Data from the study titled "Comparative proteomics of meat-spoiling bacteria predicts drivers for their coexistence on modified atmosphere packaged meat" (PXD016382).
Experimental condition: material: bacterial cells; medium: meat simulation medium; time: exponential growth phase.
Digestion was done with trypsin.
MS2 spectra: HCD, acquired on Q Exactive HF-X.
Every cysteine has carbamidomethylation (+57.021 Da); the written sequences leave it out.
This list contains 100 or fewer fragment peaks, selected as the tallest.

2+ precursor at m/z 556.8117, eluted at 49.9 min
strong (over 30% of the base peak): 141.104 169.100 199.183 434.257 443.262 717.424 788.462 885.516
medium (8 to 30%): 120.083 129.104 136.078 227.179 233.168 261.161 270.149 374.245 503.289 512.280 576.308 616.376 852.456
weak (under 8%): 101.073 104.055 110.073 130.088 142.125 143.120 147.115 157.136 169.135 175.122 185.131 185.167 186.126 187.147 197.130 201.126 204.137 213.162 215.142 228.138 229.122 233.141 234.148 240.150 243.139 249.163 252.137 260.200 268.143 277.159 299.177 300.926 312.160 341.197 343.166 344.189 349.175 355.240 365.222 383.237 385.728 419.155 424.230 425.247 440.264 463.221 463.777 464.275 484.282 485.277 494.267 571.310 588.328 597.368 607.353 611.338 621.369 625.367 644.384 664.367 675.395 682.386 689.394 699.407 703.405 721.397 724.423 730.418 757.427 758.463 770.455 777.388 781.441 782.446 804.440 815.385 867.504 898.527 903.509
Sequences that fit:
* FIYLINDSK [almost certain]
Error: +15.7 ppm
Explained intensity: 18%
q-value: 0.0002
Observed mass: 1111.609 Da
Stretches of unproven order: F1-I2
Peak annotations:
- a(2), 233.17
- imm. F, 120.08
- y(7), 852.46
- b(2), 261.16
- imm. Y, 136.08
- y(1)-H2O, 129.10
- y(5), 576.31
- y(6), 689.39
- y(1), 147.12
- y(4), 463.22
- y(2), 234.15
- y(1)-NH3, 130.09
- y(3), 349.18
- b(3), 424.23
Further peaks fit a co-eluting peptide: LIPATLELGGK, 2+, precursor 556.35. Ions: y(2) 204.14, b(2) 227.18, y(4) 374.25, y(5) 503.29, y(6) 616.38, y(7) 717.42, y(8) 788.46, y(9) 885.52